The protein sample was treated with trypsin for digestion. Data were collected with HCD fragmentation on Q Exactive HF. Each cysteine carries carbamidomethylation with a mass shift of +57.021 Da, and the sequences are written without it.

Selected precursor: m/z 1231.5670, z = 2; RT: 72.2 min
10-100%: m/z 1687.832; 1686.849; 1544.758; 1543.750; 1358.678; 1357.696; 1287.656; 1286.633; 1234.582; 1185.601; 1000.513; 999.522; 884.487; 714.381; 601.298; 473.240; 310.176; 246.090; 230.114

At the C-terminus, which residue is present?
Lysine, K.

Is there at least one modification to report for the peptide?
No, none.

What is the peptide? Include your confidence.
MNIDTDTQWATWDGILQYYK
Match confidence: 99%

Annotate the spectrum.
230.114: int TQ, 246.090: b2, 310.176: y2, 473.240: y3, 601.298: y4, 714.381: y5, 884.487: y7, 999.522: y8, 1185.601: y9, 1286.633: y10, 1543.750: y12, 1544.758: y12 13C

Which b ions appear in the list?
b2.

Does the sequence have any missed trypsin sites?
None were missed.